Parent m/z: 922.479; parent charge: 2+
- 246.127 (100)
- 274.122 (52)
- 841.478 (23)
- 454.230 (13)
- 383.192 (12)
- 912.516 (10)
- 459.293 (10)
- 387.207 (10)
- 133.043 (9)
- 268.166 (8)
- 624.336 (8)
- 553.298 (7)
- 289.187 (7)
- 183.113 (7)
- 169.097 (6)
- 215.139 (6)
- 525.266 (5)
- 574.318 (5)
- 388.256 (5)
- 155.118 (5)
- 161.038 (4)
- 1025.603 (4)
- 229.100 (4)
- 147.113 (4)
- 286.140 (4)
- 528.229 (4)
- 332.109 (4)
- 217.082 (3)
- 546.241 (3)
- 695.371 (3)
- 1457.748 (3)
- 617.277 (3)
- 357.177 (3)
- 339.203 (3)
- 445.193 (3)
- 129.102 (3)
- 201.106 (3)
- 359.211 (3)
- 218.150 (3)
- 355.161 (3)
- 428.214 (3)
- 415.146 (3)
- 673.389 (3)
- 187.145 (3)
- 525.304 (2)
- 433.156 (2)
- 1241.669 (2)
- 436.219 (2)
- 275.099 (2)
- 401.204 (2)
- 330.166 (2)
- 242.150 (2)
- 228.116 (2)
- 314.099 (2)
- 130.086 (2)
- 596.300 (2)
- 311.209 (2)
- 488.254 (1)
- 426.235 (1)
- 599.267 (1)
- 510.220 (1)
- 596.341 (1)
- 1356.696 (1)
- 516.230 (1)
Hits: {"C[Carbamidomethyl]IITDDTLAPAVDAVAAK": "99%"}
Elemental formula: C79H134N20O28S | Theoretical neutral mass: 1842.9397 Da | Cleavages seen: 14 of 17 | Organism: Mus musculus | Neutral mass: 1842.943 Da | Order taken from the database: C1-I2, D6-T7, P10-A11
Ions assigned:
y1	147.113
y2	218.150
y3	289.187
y4	388.256
y5	459.293
y6	574.318
y7	673.389
y9	841.478
y10	912.516
y11	1025.603
y13	1241.669
y14	1356.696
y15	1457.748
b2	274.122
b3	387.207
b4	488.254
y1-18	129.102
y1-17	130.086
a1	133.043
a2	246.127
a3	359.211
int AP	169.097
int IT-28	187.145
int IT	215.139
int TD	217.082
int AVA	242.150
int PAV	268.166
int AVD	286.140
int TDD-18	314.099
int ITD	330.166
int TDD	332.109
int APAV	339.203
int AVDA	357.177
int PAVD	383.192
int DTLA	401.204
int TDDT	433.156
int ITDD	445.193
int PAVDA	454.230
int PAVDAV	553.298

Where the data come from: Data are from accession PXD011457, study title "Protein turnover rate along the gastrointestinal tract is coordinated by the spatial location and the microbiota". Source species: Mus musculus. Sample conditions: fraction: SAX fraction pH 11. Digestion of the proteins employed trypsin. Spectra were acquired by HCD fragmentation.